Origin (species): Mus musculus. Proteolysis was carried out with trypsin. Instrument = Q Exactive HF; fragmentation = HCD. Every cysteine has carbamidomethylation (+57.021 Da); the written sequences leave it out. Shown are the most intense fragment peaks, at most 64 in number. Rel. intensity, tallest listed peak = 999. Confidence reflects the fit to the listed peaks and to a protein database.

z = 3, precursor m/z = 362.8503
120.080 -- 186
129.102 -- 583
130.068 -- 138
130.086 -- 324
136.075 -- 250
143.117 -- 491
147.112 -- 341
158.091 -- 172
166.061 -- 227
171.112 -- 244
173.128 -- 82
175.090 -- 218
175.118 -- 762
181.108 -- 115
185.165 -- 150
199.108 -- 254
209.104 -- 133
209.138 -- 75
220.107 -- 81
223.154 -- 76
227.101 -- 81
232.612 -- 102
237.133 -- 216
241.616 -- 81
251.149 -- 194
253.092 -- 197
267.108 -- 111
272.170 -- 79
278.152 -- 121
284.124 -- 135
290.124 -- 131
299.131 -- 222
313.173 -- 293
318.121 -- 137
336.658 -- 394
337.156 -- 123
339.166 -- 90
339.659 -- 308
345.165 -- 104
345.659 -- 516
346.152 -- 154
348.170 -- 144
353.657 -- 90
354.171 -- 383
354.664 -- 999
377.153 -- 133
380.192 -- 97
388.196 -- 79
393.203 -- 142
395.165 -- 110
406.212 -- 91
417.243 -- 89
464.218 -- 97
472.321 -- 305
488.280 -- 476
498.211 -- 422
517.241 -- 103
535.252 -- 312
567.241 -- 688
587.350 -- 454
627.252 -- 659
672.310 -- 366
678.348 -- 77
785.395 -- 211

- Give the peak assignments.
  147.112 (y1 +K), 278.152 (y2 +M), 406.212 (y3 +Q), 535.252 (y4 +E), 672.310 (y5 +H), 336.658 (y5(2+)), 785.395 (y6 +L), 393.203 (y6(2+)), 129.102 (y1-H2O), 130.086 (y1-NH3), 517.241 (y4-H2O), 175.090 (a2)

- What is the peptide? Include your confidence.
  MAVLHEQMK [confident]

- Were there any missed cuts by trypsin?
  There are none.

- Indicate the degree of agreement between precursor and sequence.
  The theoretical value, m/z 362.8527, yields a relative error of -6.5 ppm.

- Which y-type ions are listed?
  y1, y2, y3, y4, y5 and y6.

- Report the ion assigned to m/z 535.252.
  m/z 535.252 is assigned as y4, that is, the last 4 residues (EQMK), charge 1+.